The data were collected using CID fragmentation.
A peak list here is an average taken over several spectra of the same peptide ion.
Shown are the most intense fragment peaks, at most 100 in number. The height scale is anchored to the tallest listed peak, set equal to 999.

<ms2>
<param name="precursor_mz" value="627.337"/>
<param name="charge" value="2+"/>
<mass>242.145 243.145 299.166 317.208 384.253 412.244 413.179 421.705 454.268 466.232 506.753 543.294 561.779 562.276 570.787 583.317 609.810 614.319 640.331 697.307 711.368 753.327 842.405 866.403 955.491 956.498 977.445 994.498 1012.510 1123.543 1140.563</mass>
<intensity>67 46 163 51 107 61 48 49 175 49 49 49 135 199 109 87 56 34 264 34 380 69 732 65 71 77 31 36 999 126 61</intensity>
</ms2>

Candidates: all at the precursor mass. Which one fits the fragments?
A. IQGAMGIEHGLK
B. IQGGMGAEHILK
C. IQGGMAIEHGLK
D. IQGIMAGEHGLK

Candidate D.

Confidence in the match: 99%
Matched peaks: [(242.145, "b2"), (299.166, "b3"), (317.208, "y3"), (384.253, "a4"), (412.244, "b4"), (421.705, "y8(2+)"), (454.268, "y4"), (506.753, "y10(2+)"), (543.294, "b5"), (561.779, "y11-18(2+)"), (562.276, "y11-17(2+)"), (570.787, "y11(2+)"), (583.317, "y5"), (614.319, "b6"), (640.331, "y6"), (711.368, "y7"), (842.405, "y8"), (955.491, "y9"), (956.498, "y9 isotope"), (977.445, "b10-17"), (1012.510, "y10"), (1123.543, "y11-17"), (1140.563, "y11")]